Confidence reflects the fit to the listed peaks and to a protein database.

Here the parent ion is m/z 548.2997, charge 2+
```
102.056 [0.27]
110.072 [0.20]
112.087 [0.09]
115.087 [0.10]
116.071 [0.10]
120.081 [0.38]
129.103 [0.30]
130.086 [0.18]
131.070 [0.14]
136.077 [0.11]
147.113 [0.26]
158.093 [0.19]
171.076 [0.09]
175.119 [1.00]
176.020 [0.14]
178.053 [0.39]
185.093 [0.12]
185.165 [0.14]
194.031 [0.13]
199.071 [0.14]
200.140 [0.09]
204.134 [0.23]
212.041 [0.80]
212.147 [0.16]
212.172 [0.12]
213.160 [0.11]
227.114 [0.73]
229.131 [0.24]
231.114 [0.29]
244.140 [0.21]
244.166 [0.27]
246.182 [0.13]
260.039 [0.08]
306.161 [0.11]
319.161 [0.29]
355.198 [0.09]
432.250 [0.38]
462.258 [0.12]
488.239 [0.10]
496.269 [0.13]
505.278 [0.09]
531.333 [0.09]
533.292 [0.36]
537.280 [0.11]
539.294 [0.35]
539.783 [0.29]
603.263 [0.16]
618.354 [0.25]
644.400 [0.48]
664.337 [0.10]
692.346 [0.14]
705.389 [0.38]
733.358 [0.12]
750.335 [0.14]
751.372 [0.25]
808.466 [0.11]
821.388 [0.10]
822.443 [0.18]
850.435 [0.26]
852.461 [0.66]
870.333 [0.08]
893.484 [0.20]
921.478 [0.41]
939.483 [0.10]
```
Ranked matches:
1. SRFSSVSVAR (prob. 99%)
Elemental formula: C46H78N16O15
Monoisotopic mass: 1094.5833 Da
Share of listed intensity explained: 47%
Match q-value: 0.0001
Protein: Keratin, type II cytoskeletal 75 (KRT75, O95678)
Position in protein: 30-39
Protein's organism: Homo sapiens
Order taken from the database: S1-R2
Fragment annotation: 112.087 = immonium R-NH3; 120.081 = immonium F; 158.093 = y1-NH3; 175.119 = y1; 227.114 = b2-NH3; 229.131 = y2-NH3; 244.140 = b2; 432.250 = y4; 496.269 = y9-NH3(2+); 531.333 = y5; 539.294 = parent-H2O(2+); 539.783 = parent-NH3(2+); 618.354 = y6; 664.337 = b6; 705.389 = y7; 733.358 = b7-H2O; 751.372 = b7; 822.443 = a8; 850.435 = b8; 852.461 = y8; 893.484 = a9; 921.478 = b9

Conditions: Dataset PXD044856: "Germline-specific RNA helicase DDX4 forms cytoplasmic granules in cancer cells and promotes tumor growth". Source organism: Homo sapiens. Experimental condition: treatment: anti-DDX4 immunoprecipitation; extract: immunoprecipitate. Proteins were digested with trypsin. Spectra were acquired by HCD fragmentation; the instrument was LTQ Orbitrap Elite.